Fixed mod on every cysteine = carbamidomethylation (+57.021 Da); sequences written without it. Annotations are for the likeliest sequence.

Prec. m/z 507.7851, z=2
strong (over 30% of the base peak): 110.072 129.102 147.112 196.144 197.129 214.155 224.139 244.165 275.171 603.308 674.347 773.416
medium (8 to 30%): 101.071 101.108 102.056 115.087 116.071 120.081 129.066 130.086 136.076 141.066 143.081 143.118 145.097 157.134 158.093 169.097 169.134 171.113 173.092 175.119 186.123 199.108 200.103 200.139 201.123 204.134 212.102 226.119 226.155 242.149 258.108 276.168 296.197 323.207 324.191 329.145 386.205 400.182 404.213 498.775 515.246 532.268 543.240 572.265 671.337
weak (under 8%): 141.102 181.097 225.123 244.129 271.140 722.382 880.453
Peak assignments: 101.071 a1 | 101.108 Imm-K | 102.056 Imm-E | 129.102 y1-H2O | 130.086 y1-NH3 | 147.112 y1 | 186.123 y2-H2O | 204.134 y2 | 214.155 a2 | 224.139 b2-H2O | 225.123 b2-NH3 | 242.149 b2 | 258.108 int(EAG) | 271.140 int(AAQ) | 275.171 y3 | 323.207 b3-H2O | 324.191 b3-NH3 | 329.145 int(AQE) | 386.205 y4-H2O | 400.182 int(AAQE) | 404.213 y4 | 498.775 precursor-H2O^2 | 515.246 y5-NH3 | 532.268 y5 | 603.308 y6 | 674.347 y7 | 722.382 b7-H2O | 773.416 y8
Leading candidate: QLVAAQEAGK
Probability: 99%
Not ruled out: nothing close
Chemical formula: C43H75N13O15
Theoretical neutral mass: 1013.5506 Da
Mass error: +5.0 ppm
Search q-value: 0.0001
Taxon: Neurospora crassa

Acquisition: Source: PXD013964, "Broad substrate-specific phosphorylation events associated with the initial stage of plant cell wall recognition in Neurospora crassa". The sample under study is from Neurospora crassa. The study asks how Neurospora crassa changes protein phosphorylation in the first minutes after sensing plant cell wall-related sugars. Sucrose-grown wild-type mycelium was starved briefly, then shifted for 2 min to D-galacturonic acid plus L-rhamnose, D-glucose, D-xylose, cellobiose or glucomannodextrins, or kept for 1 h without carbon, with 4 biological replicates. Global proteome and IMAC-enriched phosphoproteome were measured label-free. The digest was prepared with trypsin. The experiment used Q Exactive as its mass spectrometer.